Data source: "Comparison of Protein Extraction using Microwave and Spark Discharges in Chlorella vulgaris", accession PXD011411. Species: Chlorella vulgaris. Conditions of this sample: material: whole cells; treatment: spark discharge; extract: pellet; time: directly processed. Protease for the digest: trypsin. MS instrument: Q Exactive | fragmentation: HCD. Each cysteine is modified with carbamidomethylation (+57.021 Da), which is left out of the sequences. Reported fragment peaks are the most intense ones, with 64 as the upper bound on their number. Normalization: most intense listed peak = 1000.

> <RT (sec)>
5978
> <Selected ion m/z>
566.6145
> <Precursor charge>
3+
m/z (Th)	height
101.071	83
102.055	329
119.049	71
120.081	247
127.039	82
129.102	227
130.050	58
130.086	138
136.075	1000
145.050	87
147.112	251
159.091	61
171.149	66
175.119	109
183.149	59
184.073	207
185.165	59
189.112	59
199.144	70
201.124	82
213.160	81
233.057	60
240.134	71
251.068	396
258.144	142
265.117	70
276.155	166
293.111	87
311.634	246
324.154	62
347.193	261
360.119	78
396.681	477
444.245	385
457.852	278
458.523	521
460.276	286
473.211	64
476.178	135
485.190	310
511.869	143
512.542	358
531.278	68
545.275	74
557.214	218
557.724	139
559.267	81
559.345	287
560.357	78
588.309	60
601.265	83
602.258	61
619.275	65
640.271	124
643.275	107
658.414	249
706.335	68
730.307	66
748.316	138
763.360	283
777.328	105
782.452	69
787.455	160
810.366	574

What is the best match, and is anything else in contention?
QM[Oxidation]TLEEYEVVLAEK (99%)

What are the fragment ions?
ion	m/z
immonium Y	136.075
immonium E	102.055
y5	559.345
y4	460.276
y3	347.193
y1	147.112
y6	658.414
y1-H2O	129.102
y2	276.155
y7	787.455
y2-H2O	258.144
b6	748.316
y1-NH3	130.086
b5-H2O	601.265
a1	101.071
b3-NH3	360.119
y9-H2O^2+	531.278
b6-H2O	730.307
b5	619.275
b4-NH3	473.211

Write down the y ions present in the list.
y1, y2, y3, y4, y5, y6 and y7.

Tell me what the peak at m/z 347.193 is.
Assignment for m/z 347.193: y3, i.e. the last 3 residues (AEK), charge 1+.